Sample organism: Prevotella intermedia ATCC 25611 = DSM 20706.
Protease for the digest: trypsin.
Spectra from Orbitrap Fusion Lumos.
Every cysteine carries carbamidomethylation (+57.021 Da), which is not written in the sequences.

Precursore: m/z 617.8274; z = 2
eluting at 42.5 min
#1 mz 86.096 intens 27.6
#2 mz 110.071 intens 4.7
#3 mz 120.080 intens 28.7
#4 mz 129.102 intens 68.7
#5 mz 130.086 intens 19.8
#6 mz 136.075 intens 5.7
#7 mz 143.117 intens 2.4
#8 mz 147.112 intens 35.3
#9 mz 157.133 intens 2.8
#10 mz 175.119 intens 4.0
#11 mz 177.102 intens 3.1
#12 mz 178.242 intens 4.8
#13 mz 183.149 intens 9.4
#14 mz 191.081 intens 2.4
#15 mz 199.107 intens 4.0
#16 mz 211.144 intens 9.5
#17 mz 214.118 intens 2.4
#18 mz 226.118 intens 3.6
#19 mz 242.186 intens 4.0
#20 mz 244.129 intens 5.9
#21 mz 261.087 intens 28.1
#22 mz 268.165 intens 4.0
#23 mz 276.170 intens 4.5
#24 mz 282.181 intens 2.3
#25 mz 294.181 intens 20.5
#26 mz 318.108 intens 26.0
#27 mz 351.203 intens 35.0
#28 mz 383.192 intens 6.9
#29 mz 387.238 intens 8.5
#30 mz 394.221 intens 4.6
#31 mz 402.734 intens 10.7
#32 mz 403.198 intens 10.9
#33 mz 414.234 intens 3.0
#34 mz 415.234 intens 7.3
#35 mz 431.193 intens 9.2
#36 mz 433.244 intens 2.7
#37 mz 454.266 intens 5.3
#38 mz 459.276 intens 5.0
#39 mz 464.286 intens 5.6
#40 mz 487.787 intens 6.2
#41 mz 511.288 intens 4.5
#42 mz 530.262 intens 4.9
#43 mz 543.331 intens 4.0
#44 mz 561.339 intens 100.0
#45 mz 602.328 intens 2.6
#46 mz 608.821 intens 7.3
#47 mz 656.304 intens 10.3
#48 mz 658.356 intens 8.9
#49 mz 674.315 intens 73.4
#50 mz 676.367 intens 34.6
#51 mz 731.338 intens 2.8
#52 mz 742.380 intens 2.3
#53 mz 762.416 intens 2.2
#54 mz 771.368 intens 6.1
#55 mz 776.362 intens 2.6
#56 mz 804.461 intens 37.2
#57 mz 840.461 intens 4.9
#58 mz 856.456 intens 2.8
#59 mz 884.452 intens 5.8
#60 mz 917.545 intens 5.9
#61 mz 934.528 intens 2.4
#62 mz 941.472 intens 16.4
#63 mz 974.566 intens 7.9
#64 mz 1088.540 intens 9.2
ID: YN(-nh3)GLKDPLGFK (leaning)
What each peak is: 147.112 -> y1 | 294.181 -> y2 | 351.203 -> y3 | 464.286 -> y4 | 561.339 -> y5 | 676.367 -> y6 | 804.461 -> y7 | 402.734 -> y7 2+ | 917.545 -> y8 | 459.276 -> y8 2+ | 974.566 -> y9 | 487.787 -> y9 2+ | 261.087 -> b2 | 318.108 -> b3 | 431.193 -> b4 | 674.315 -> b6 | 771.368 -> b7 | 884.452 -> b8 | 941.472 -> b9 | 1088.540 -> b10 | 129.102 -> y1-H2O | 130.086 -> y1-NH3 | 276.170 -> y2-H2O | 658.356 -> y6-H2O | 394.221 -> y7-NH3 2+ | 656.304 -> b6-H2O | 403.198 -> a4 | 856.456 -> a8 | 608.821 -> prec-H2O 2+ | 183.149 -> int(PL-CO) | 211.144 -> int(PL) | 242.186 -> int(LK) | 244.129 -> int(KD) | 268.165 -> int(PLG) | 383.192 -> int(DPLG) | 414.234 -> int(GLKD) | 415.234 -> int(PLGF) | 454.266 -> int(LKDP) | 86.096 -> imm(L/I) | 120.080 -> imm(F) | 136.075 -> imm(Y)